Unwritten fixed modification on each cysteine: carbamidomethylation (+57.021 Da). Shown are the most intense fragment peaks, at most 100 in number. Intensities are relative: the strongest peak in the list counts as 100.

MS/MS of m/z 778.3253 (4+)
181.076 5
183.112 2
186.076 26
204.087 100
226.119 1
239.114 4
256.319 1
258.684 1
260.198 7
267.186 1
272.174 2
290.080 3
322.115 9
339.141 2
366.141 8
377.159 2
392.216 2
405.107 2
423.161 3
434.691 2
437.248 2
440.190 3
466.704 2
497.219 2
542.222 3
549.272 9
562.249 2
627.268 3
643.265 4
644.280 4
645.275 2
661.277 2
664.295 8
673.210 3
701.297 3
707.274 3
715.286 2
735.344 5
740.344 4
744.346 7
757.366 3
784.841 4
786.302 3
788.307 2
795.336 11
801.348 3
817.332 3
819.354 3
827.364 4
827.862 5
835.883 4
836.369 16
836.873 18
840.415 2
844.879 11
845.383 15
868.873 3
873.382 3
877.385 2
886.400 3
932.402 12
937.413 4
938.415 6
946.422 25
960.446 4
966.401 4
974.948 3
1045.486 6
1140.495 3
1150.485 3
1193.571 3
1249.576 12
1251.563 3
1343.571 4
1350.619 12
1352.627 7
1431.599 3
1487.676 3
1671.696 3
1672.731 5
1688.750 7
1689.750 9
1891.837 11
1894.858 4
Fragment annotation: 186.076: oxonium HexNAc-H2O, 204.087: oxonium HexNAc, 239.114: internal HT, 260.198: y2, 290.080: internal CE, 322.115: b3-NH3, 339.141: b3, 366.141: oxonium HexHexNAc, 405.107: internal DCE, 423.161: b4-NH3, 440.190: b4, 466.704: y7(2+), 497.219: b5, 549.272: y4, 644.280: b6, 664.295: y5, 715.286: b12(2+), 735.344: y12-H2O(2+), 740.344: b7-NH3, 744.346: y12(2+), 757.366: b7, 795.336: y6, 844.879: Y0(2+), 845.383: Y0(2+) M+1, 877.385: b8-NH3, 932.402: y7, 946.422: Y1(2+), 1045.486: y8, 1140.495: b10, 1249.576: y10, 1350.619: y11, 1487.676: y12, 1688.750: Y0, 1689.750: Y0 M+1, 1891.837: Y1
First choice: SN[Glycan:HexNAc3Hex5]HTGFLHMDCEIK picked at isotope +2 [0.90]
Modifications: an N-glycan of composition HexNAc3Hex5 on N2
Chemical formula: C125H198N24O63S2
Theoretical neutral mass: 3107.2469 Da
Cleavages seen: 10 of 13
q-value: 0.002
Organism: Homo sapiens
Stretches of unproven order: S1-N2, C11-E12, I13-K14

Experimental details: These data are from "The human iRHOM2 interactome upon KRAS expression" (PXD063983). The sample derives from Homo sapiens. The study asks which proteins bind the ADAM17 cofactor iRhom2 when oncogenic KRAS signalling is active. HA-tagged iRhom2, or empty vector as a bait control, was pulled down with anti-HA beads from HEK293T cells co-expressing GFP or KRAS G12V, in three independent experiments. The protease used was trypsin. Fragmentation was carried out by HCD, with Q Exactive as the instrument.